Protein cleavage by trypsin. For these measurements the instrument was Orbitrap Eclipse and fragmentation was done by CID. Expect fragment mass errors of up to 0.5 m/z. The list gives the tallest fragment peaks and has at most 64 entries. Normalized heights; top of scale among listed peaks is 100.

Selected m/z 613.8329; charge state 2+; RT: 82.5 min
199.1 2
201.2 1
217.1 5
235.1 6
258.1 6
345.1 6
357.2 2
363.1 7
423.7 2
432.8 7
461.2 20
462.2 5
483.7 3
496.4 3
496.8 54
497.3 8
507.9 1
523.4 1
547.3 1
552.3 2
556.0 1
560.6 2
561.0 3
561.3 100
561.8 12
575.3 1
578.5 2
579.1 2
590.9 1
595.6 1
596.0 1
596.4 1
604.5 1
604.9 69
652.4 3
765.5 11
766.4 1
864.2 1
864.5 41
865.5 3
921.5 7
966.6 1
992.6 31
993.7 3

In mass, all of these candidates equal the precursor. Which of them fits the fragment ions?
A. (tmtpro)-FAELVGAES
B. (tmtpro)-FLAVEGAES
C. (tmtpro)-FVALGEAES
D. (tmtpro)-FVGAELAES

A, sequence (tmtpro)-FAELVGAES. Match counts for b and y ions: 10 for A, 6 for B, 4 for C and 3 for D.

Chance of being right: 0.99
Peak annotations: 217.1 -> y2-H2O+; 235.1 -> y2+; 345.1 -> y4-H2O+; 363.1 -> y4+; 604.9 -> prec-H2O++; 652.4 -> b3+; 765.5 -> b4+; 766.4 -> b4+ M+1; 864.5 -> b5+; 865.5 -> b5+ M+1; 921.5 -> b6+; 992.6 -> b7+; 993.7 -> b7+ M+1